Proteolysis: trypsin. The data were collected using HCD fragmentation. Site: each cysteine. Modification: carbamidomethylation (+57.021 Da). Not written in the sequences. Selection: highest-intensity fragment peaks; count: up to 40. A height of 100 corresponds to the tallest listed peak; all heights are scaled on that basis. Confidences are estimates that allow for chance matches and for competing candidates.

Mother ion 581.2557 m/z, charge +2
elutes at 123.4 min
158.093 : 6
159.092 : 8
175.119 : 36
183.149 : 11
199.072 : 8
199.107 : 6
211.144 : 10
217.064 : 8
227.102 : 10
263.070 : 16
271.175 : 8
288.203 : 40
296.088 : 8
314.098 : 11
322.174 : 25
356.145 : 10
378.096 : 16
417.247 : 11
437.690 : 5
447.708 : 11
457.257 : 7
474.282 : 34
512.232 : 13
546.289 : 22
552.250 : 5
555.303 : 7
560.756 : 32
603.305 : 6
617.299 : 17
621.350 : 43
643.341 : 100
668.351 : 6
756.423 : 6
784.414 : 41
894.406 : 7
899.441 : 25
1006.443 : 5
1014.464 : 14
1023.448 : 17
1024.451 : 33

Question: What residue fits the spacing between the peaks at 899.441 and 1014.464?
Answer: A difference of 115.023 is observed; it matches aspartate (D), residue mass 115.027.

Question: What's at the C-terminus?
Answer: R, arginine.

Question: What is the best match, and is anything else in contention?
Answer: M(ox)DDYFWLR
Est. probability: 0.99

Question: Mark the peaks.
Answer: 621.350 y4 | 784.414 y5 | 288.203 y2 | 175.119 y1 | 474.282 y3 | 899.441 y6 | 378.096 b3 | 263.070 b2 | 1014.464 y7 | 314.098 b3-CH4SO | 159.092 Imm-W | 199.072 b2-CH4SO | 271.175 y2-NH3 | 457.257 y3-NH3 | 158.093 y1-NH3

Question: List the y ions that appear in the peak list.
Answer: y1, y2, y3, y4, y5, y6 and y7.

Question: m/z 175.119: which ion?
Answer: The ion y1 gives the peak at m/z 175.119; it corresponds to the last residue (R), charge 1+.

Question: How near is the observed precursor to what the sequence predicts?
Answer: Using the theoretical m/z of 581.2553, one obtains an error of +0.7 ppm.

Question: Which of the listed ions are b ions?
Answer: b2 and b3.